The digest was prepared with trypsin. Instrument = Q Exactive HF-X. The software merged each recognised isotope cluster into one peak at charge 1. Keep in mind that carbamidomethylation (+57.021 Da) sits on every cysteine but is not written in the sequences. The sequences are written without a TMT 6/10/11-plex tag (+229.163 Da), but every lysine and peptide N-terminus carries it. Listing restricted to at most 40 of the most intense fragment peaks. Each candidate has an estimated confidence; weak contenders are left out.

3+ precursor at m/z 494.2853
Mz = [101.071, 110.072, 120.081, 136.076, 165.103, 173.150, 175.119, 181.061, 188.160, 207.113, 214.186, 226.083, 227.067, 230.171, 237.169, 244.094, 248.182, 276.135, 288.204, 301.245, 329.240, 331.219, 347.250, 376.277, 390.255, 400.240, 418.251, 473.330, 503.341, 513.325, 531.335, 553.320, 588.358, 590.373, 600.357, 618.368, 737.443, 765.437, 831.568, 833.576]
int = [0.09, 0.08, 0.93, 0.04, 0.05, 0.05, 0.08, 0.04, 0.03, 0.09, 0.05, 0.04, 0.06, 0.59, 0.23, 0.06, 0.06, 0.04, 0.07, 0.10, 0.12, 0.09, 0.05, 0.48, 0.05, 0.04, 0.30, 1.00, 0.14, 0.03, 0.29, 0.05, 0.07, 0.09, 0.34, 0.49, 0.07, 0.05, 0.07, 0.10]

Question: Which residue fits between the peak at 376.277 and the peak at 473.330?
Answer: The gap equals 97.053 and corresponds to proline (P), which has a residue mass of 97.053.

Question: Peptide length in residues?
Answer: A total of 9 residues.

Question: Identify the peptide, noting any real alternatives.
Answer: TSLSFQDPK
Match probability: 99%

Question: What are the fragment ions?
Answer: y2 (473.33); imm(F) (120.08); tag ion (230.17); b4 (618.37); y1 (376.28); b4-H2O (600.36); b2 (418.25); b3 (531.34); y2^2 (237.17); a3 (503.34); b1 (331.22); a4 (590.37); imm(Q) (101.07); a5 (737.44); y3 (588.36); int. QD (244.09); a2 (390.26); b5 (765.44); b2-H2O (400.24); int. FQ (276.14); b3-H2O (513.33)

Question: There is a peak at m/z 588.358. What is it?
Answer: m/z 588.358: y3, the last 3 residues (DPK), charge 1+.

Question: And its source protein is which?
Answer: Nestin (NES, P48681), residues 322 to 330.